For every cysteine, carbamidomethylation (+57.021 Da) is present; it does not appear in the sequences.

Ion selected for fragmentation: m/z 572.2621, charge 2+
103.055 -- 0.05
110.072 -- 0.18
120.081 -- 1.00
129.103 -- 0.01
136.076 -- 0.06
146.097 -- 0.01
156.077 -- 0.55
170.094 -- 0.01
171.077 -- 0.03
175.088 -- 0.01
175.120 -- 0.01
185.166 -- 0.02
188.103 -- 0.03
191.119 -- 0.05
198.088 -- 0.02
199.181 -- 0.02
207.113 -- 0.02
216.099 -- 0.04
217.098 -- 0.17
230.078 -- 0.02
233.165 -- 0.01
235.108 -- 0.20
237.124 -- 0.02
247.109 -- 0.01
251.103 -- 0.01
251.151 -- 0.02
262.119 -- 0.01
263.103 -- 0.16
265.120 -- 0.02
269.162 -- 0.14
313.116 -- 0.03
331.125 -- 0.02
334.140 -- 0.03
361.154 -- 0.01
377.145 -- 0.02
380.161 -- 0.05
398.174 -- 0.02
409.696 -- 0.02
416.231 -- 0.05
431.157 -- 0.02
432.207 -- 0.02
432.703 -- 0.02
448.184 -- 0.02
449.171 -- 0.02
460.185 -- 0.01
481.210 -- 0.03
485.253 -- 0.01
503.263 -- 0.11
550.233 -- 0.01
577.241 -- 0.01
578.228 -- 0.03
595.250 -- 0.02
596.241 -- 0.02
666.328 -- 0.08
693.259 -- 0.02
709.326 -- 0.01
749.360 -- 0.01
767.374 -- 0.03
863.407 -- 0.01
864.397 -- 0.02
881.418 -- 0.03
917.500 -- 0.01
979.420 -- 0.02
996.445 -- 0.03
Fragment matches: 156.08 (y1), 269.16 (y2), 416.23 (y3), 503.26 (y4), 666.33 (y5), 767.37 (y6), 881.42 (y7), 996.45 (y8), 263.10 (b2), 377.15 (b3), 251.15 (y2-H2O), 485.25 (y4-H2O), 749.36 (y6-H2O), 863.41 (y7-H2O), 864.40 (y7-NH3), 432.21 (y7-H2O^2), 432.70 (y7-NH3^2), 979.42 (y8-NH3), 460.19 (b4-H2O), 235.11 (a2), 188.10 (internal NT-CO), 198.09 (internal NT-H2O), 216.10 (internal NT), 230.08 (internal DN), 237.12 (internal TY-CO), 247.11 (internal TY-H2O), 251.10 (internal YS), 265.12 (internal TY), 313.12 (internal DNT-H2O), 331.13 (internal DNT), 380.16 (internal YSF-H2O), 398.17 (internal YSF), 110.07 (immonium H), 120.08 (immonium F), 136.08 (immonium Y)
Sequence: FDNTYSFIH [secure]
Matched intensity: 81%
Bonds covered: 8 of 8
Protein: SEC14-like protein 2 (SEC14L2, O76054)

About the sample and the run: Sample: Homo sapiens. Sample details: method: Q Exactive, LC-MS/MS. Fragmentation: HCD.